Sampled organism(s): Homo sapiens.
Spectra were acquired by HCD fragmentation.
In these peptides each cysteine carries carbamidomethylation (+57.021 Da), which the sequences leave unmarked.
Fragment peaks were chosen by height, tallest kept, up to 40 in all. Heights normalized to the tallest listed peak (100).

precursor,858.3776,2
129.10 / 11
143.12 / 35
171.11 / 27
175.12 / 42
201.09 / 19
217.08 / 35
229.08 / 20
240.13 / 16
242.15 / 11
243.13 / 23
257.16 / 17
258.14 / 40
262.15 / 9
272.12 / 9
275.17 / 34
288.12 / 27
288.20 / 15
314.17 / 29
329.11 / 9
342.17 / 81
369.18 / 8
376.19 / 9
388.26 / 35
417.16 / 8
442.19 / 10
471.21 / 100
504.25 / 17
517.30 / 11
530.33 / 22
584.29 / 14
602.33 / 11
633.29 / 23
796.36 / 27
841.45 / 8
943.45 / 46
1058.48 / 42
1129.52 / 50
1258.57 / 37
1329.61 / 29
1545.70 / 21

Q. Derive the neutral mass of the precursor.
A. Mass (neutral) 1714.741 Da, computed as (m/z − 1.00728) × 2.

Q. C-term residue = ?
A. It is arginine (R).

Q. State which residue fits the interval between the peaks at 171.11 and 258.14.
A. It works out to 87.03, which fits serine (S) (residue mass 87.03).

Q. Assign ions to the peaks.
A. 175.12 y1+; 258.14 b3+; 143.12 a2+; 796.36 y6+; 288.12 int. SEA; 171.11 b2+; 633.29 y5+; 504.25 y4+; 240.13 b3-H2O+; 376.19 y3+; 272.12 int. AEA; 262.15 y2+; 417.16 int. SEAE; 369.18 b4-H2O+

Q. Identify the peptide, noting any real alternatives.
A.
  AVSEAEADFYEQNSR 99%

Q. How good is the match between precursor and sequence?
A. The calculated m/z equals 858.3790; accordingly, the error equals -1.6 ppm.

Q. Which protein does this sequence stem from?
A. Alpha-N-acetylglucosaminidase (NAGLU, P54802), residues 629 to 643.

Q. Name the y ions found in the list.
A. y1, y2, y3, y4, y5 and y6.